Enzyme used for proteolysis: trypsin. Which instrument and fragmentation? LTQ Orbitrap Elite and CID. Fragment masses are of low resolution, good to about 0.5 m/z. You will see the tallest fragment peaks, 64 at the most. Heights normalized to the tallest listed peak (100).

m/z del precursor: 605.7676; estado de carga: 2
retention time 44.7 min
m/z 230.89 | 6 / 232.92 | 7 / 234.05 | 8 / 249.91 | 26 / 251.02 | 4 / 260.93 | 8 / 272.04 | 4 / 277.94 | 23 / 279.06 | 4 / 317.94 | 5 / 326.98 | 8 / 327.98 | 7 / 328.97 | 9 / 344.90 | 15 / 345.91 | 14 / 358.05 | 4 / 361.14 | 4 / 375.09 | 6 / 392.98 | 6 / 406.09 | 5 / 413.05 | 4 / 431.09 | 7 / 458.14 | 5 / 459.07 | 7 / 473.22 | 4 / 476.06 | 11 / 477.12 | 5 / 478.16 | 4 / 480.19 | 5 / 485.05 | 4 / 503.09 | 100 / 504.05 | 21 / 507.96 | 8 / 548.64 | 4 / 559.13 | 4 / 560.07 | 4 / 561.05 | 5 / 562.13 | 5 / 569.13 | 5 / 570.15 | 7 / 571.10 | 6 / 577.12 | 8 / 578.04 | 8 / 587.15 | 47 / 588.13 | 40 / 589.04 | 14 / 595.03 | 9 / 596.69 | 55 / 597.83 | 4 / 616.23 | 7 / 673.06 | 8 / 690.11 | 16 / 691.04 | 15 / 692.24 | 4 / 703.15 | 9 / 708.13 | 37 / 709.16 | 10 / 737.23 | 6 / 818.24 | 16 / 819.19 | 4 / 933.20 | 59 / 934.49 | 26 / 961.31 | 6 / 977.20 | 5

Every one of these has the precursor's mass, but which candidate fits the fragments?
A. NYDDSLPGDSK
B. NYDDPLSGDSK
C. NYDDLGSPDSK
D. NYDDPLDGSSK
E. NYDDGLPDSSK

A, i.e. NYDDSLPGDSK.

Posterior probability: 99%
Labelled peaks: y2 = 234.05, a2 = 249.91, b2-NH3 = 260.93, b2 = 277.94, b3-H2O = 375.09, b3 = 392.98, y4 = 406.09, y5-H2O = 485.05, y5 = 503.09, y5+i = 504.05, b4 = 507.96, y10^2 = 548.64, b5-H2O = 577.12, b5-NH3 = 578.04, b5 = 595.03, parent-H2O^2 = 596.69, y6 = 616.23, b6-H2O = 690.11, y7 = 703.15, b6 = 708.13, b6+i = 709.16, y8 = 818.24, y8+i = 819.19, y9 = 933.20, b9 = 977.20